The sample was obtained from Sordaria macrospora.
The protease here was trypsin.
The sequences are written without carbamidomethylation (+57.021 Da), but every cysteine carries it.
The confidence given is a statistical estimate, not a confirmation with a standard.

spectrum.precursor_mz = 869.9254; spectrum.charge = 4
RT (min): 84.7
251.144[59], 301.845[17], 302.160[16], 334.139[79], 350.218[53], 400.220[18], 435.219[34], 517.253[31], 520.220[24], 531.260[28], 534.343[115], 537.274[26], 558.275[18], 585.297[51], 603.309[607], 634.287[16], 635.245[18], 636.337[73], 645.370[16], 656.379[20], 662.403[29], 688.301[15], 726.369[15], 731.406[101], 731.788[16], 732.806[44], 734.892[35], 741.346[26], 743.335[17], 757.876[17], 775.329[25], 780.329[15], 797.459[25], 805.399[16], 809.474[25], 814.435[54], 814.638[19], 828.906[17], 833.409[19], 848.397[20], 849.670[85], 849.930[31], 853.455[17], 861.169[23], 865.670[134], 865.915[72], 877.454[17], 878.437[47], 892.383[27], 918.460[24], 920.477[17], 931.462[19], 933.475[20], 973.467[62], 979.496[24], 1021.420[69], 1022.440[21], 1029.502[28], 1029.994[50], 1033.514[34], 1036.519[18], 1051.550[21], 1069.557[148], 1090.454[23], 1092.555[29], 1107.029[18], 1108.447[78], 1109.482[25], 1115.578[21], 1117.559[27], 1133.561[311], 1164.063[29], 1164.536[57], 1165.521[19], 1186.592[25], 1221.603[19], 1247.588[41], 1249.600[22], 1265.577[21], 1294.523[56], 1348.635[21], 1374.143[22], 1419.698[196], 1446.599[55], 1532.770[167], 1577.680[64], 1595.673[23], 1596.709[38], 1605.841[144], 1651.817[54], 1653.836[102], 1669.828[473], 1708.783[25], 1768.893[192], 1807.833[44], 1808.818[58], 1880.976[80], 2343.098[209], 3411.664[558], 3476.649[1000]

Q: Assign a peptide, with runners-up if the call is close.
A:
  GFEWDKEESWTSLIVHLATNPGTM[Oxidation]KPAGGSSK (prob. 99%)

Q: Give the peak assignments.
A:
m/z 603.309: y7
m/z 1669.828: y17
m/z 1133.561: y12
m/z 1419.698: y15
m/z 1768.893: y18
m/z 1532.770: y16
m/z 1069.557: y12-CH4SO
m/z 1605.841: y17-CH4SO
m/z 865.670: parent-NH3^4
m/z 731.406: y8
m/z 334.139: b3
m/z 1108.447: b9
m/z 865.915: parent-NH3^4 iso1
m/z 1021.420: b8
m/z 1577.680: b13-H2O
m/z 1294.523: b10
m/z 1651.817: y17-H2O
m/z 350.218: int. IVH
m/z 585.297: y7-H2O
m/z 878.437: y9
m/z 1807.833: b15
m/z 732.806: b12-H2O^2
m/z 1247.588: y13
m/z 435.219: y5
m/z 1164.063: b20-NH3^2
m/z 1029.502: b17^2
m/z 531.260: int. PGTM[Oxidation]K
m/z 892.383: b7
m/z 1708.783: b14
m/z 520.220: b4
m/z 979.496: y10
m/z 1090.454: b9-H2O
m/z 1595.673: b13
m/z 1249.600: b22^2
m/z 1348.635: y14
m/z 833.409: b22^3
m/z 635.245: b5
m/z 1036.519: y11
m/z 400.220: int. LATN
m/z 1107.029: b19-NH3^2
m/z 558.275: y12-H2O^2
m/z 757.876: y16-H2O^2
m/z 302.160: y7^2

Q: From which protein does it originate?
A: Uncharacterized protein (SMACR_00711, A0A8S8ZSX0), residues 137 to 168.

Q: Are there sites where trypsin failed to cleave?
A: 1, on the C-terminal side of K6.

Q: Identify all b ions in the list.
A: b3, b4, b5, b7, b8, b9, b10, b13, b14, b15, b17 and b22.